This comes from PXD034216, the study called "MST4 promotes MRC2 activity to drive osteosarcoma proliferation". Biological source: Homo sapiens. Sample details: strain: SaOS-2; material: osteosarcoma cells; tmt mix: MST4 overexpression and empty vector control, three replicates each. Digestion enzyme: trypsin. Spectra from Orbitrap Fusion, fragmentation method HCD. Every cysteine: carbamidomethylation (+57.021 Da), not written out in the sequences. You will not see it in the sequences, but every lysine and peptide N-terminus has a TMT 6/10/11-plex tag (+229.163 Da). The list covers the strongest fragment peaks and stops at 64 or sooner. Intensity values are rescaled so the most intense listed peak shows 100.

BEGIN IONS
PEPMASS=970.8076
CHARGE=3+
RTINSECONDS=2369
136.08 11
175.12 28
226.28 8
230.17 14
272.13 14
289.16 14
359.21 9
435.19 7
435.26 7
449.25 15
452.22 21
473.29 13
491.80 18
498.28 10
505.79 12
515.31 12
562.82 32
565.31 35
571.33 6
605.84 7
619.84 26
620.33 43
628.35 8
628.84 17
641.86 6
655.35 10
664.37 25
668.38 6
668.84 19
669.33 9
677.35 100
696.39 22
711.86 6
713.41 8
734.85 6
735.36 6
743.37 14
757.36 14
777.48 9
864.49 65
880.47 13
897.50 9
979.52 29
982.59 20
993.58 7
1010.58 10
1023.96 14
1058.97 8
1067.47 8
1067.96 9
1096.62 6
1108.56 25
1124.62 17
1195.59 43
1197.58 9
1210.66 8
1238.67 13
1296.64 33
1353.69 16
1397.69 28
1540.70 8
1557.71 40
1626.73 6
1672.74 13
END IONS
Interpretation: ERPTPSLNNN(deam)CTTSEDSLVLYNR
Certainty: very high
Calculated mass: 2909.4028 Da
Mass error: -0.6 ppm
Share of listed intensity explained: 78%
Bond coverage: 20 of 22
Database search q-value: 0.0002
Source protein: Bifunctional glutamate/proline--tRNA ligase (EPRS1, P07814)
Taxon: Homo sapiens
Neutral mass: 2909.401 Da
Fragment assignments: [(175.12, "y1"), (289.16, "y2"), (452.22, "y3"), (565.31, "y4"), (664.37, "y5"), (864.49, "y7"), (979.52, "y8"), (1108.56, "y9"), (1195.59, "y10"), (1296.64, "y11"), (1397.69, "y12"), (1557.71, "y13"), (1672.74, "y14"), (359.21, "b1"), (515.31, "b2"), (713.41, "b4"), (897.50, "b6"), (449.25, "b6 2+"), (1010.58, "b7"), (505.79, "b7 2+"), (1124.62, "b8"), (562.82, "b8 2+"), (1238.67, "b9"), (619.84, "b9 2+"), (1353.69, "b10"), (677.35, "b10 2+"), (757.36, "b11 2+"), (1023.96, "b16 2+"), (1067.47, "b17 2+"), (272.13, "y2-NH3"), (1540.70, "y13-NH3"), (498.28, "b2-NH3"), (696.39, "b4-NH3"), (880.47, "b6-NH3"), (668.84, "b10-NH3 2+"), (1058.97, "b17-NH3 2+"), (982.59, "a7"), (1096.62, "a8"), (136.08, "imm Y"), (230.17, "tag ion")]